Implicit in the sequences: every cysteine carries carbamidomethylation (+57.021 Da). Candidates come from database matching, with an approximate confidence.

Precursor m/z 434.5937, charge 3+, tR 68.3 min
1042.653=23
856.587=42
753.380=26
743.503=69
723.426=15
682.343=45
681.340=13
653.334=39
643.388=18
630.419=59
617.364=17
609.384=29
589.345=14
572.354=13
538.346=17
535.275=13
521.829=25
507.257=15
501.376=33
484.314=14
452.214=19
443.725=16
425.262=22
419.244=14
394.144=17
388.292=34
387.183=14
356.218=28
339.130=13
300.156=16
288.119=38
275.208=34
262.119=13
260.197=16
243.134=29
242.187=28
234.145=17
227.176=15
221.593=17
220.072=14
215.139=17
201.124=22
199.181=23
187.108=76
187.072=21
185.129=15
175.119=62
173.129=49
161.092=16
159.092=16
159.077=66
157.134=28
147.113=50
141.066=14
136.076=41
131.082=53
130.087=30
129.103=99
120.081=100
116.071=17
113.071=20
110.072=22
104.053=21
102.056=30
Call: ASTGEILEILKK, very strong, 99%
Formula: C58H104N14O19
Calculated monoisotopic mass: 1300.7602 Da
Intensity explained: 41%
Organism: Homo sapiens
Neutral mass: 1300.759 Da
Order not fixed by the main ion series: A1-S2, G4-E5
Peak annotations:
y1: 147.11
y2: 275.21
y3: 388.29
y4: 501.38
y5: 630.42
y6: 743.50
y7: 856.59
y9: 1042.65
y9 2+: 521.83
y10 2+: 572.35
b2: 159.08
y1-H2O: 129.10
y1-NH3: 130.09
y8-H2O 2+: 484.31
b2-H2O: 141.07
a2: 131.08
internal TGE: 288.12
internal GEI: 300.16
internal EIL: 356.22
immonium E: 102.06

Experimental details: Species of origin: Homo sapiens. Sample conditions: material: bladder tissue; method: LC-MS/MS, Q Exactive HF. Fragment ions were generated by HCD.